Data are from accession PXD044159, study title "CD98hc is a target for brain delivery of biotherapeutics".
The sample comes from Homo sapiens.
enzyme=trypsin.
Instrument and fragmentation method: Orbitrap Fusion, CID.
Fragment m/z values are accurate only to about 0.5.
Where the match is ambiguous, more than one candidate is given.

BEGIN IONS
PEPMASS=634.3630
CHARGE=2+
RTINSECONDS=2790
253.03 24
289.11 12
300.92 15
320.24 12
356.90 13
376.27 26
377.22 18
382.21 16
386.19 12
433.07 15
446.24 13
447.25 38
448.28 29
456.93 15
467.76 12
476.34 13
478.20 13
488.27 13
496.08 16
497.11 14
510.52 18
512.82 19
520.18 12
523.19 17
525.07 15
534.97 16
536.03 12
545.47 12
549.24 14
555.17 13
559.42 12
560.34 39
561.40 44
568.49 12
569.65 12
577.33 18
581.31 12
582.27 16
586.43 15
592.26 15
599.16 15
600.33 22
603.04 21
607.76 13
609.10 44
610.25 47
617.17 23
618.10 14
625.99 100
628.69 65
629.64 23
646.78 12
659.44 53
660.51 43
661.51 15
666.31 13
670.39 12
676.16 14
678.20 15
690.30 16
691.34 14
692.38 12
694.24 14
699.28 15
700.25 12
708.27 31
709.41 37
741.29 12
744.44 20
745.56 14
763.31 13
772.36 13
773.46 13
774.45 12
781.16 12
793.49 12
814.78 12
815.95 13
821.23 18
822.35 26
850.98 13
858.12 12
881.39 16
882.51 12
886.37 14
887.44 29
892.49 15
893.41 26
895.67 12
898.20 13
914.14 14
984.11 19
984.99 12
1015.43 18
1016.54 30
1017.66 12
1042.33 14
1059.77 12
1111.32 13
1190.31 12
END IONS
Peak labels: 659.44 [y4]; 609.10 [b5]; 560.34 [y3]; 447.25 [y2]; 708.27 [b6]; 376.27 [y1]; 253.03 [b2]; 496.08 [b4]; 382.21 [b3]; 690.30 [b6-H2O]; 892.49 [b8]
Call: DHENIVIAK[+229.1629] [very high]
Mods: a TMT 6/10/11-plex tag on K9; Calculated mass: 1266.7135 Da; Error: -1.6 ppm; Bond coverage: 7 of 8; Protein's organism: Homo sapiens